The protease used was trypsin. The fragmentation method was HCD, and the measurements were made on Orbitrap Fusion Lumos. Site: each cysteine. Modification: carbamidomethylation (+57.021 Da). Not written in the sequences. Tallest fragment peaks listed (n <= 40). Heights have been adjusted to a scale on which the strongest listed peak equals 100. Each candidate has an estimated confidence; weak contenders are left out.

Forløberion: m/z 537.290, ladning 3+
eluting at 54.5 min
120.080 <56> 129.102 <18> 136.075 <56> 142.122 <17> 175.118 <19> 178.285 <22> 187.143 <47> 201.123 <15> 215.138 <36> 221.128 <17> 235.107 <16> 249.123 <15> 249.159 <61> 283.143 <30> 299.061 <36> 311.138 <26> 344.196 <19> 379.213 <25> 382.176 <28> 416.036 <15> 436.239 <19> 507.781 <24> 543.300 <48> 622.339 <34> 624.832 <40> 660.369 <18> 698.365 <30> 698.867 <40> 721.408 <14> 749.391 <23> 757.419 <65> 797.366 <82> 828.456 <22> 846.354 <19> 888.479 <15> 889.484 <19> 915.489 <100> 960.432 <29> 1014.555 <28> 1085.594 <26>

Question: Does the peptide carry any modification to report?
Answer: No, nothing to report.

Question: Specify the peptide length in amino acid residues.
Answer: A total of 14 residues.

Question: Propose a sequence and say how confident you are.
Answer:
  LTFYAVSAPEKLDR	99%

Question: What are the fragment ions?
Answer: 120.080 immonium F, 136.075 immonium Y, 175.118 y1, 187.143 a2, 215.138 b2, 221.128 internal TF-CO, 235.107 internal YA, 249.123 internal TF, 283.143 internal FY-CO, 311.138 internal FY, 344.196 b3-H2O, 379.213 y6^2, 382.176 internal FYA, 507.781 y9^2, 543.300 y10^2, 624.832 y11^2, 660.369 y5, 698.365 y12^2, 698.867 y12^2 iso1, 757.419 y6, 828.456 y7, 915.489 y8, 1014.555 y9, 1085.594 y10

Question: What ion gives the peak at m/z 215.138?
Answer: The peak at m/z 215.138 belongs to b2, i.e. the first 2 residues (LT), charge 1+.